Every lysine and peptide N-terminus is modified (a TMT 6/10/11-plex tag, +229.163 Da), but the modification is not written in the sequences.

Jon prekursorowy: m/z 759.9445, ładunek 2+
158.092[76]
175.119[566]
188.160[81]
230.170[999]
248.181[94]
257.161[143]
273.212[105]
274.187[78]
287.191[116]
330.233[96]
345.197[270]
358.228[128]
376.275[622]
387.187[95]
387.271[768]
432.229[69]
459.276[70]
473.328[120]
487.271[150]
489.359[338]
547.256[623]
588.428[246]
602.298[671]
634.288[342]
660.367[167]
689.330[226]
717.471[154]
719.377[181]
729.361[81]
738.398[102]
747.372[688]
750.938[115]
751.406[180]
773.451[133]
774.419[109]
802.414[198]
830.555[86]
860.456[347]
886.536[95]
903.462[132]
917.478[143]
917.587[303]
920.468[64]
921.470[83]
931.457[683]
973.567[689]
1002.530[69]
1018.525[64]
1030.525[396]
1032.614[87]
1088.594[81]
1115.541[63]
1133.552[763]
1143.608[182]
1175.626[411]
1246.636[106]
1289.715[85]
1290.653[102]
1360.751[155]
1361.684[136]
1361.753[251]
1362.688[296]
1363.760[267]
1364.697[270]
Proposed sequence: GAEDSLEVLK
P(correct): 99%
Elemental formula: C61[13C]8H117N13[15N]2O22; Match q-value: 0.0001; Order taken from the database: none
Annotated peaks: {"y1": 376.275, "y2": 489.359, "y3": 588.428, "y4": 717.471, "y5": 830.555, "y6": 917.587, "y7": 1032.614, "b1": 287.191, "b2": 358.228, "b3": 487.271, "b4": 602.298, "b5": 689.330, "b6": 802.414, "b7": 931.457, "b8": 1030.525, "b9": 1143.608, "a2": 330.233, "a3": 459.276, "a6": 774.419, "a7": 903.462, "a8": 1002.530, "precursor-H2O++": 750.938, "intact tag": 230.170}
Likely co-fragmented peptide: DSDSLLGTDIVR/2 at m/z 760.41, with y1 175.119, y2 274.187, y3 387.271, b2 432.229, b3 547.256, b4 634.288, y6 660.367, b5 747.372, y7 773.451, b6 860.456, y8 886.536, b7 917.478, y9 973.567, b8 1018.525, y10 1088.594, b9 1133.552, y11 1175.626, b10 1246.636

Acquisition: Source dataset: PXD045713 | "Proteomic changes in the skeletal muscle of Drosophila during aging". Species sampled: Drosophila melanogaster. Recorded for this sample: run type: fraction series; strain: w1118; material: thorax (skeletal muscle), male; mixed conditions: age 1 week and 8 weeks; fraction: 6. The protease used was trypsin. Instrument = Orbitrap Fusion; fragmentation = HCD.